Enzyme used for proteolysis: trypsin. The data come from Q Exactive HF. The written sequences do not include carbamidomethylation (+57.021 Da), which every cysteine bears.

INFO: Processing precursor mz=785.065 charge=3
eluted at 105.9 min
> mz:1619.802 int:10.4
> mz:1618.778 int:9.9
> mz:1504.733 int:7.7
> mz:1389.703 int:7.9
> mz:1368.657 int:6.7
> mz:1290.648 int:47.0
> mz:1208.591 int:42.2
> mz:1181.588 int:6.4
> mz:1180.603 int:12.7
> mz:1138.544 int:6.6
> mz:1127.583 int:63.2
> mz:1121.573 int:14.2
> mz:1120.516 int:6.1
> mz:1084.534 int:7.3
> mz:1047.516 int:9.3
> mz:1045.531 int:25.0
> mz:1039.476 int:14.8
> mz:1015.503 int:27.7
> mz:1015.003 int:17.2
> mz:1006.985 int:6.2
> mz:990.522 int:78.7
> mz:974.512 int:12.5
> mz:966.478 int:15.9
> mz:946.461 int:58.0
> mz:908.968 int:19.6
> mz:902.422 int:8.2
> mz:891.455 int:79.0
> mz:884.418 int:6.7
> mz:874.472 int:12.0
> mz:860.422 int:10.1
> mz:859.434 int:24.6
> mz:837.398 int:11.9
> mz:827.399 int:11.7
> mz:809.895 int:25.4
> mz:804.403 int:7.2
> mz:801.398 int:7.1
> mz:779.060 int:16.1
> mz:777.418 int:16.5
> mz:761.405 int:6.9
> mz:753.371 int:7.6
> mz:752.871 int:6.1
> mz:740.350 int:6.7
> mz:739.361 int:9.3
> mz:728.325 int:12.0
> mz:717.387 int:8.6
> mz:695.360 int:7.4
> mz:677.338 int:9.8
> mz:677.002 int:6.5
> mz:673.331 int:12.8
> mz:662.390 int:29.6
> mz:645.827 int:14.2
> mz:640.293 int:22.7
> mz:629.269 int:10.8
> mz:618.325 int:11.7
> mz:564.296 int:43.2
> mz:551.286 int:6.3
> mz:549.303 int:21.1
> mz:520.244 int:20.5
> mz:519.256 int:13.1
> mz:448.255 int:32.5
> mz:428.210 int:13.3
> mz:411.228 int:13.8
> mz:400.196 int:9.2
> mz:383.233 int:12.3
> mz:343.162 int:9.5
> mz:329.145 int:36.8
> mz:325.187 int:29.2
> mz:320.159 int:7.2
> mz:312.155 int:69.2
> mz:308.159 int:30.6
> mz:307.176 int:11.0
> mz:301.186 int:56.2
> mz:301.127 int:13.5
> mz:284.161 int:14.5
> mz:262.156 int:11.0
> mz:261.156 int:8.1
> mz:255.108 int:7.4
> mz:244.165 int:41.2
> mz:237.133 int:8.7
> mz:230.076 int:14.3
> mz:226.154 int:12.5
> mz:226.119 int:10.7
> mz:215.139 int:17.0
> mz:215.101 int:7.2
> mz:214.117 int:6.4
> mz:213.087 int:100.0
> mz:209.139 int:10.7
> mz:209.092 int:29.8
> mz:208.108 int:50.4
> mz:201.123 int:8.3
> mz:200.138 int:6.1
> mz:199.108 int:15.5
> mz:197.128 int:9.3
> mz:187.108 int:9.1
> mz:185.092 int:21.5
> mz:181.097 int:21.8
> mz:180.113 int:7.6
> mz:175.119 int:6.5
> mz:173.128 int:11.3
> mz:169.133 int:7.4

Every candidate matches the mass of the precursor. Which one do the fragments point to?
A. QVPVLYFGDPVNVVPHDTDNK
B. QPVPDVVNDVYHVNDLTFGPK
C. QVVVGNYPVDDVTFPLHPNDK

B
Matched b and y ion counts: 5 for A, 24 for B and 0 for C.

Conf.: 99%
Fragment annotation:
* 244.165 = y2
* 301.186 = y3
* 448.255 = y4
* 549.303 = y5
* 662.390 = y6
* 777.418 = y7
* 891.455 = y8
* 990.522 = y9
* 1127.583 = y10
* 564.296 = y10++
* 1290.648 = y11
* 645.827 = y11++
* 1389.703 = y12
* 695.360 = y12++
* 1504.733 = y13
* 752.871 = y13++
* 1618.778 = y14
* 809.895 = y14++
* 859.434 = y15++
* 908.968 = y16++
* 966.478 = y17++
* 1015.003 = y18++
* 677.002 = y18+++
* 226.119 = b2
* 325.187 = b3
* 226.154 = y2-H2O
* 284.161 = y3-NH3
* 208.108 = b2-H2O
* 209.092 = b2-NH3
* 307.176 = b3-H2O
* 308.159 = b3-NH3
* 519.256 = b5-H2O
* 520.244 = b5-NH3
* 618.325 = b6-H2O
* 717.387 = b7-H2O
* 946.461 = b9-H2O
* 1045.531 = b10-H2O
* 1208.591 = b11-H2O
* 673.331 = b12-H2O++
* 837.398 = b15-H2O++
* 779.060 = precursor-H2O+++
* 169.133 = int(PV-CO)
* 185.092 = int(PD-CO)
* 187.108 = int(DV-CO)
* 197.128 = int(PV)
* 209.139 = int(HV-CO)
* 213.087 = int(PD)
* 214.117 = int(VN)
* 215.101 = int(DV)
* 215.139 = int(LT)
* 230.076 = int(ND)
* 237.133 = int(HV)
* 301.127 = int(YH)
* 312.155 = int(VPD)
* 329.145 = int(VND)
* 343.162 = int(NDL)
* 400.196 = int(VYH)
* 428.210 = int(DVVN)
* 640.293 = int(PDVVND)
* 677.338 = y18+++ M+1
* 753.371 = y13++ M+1
* 1015.503 = y18++ M+1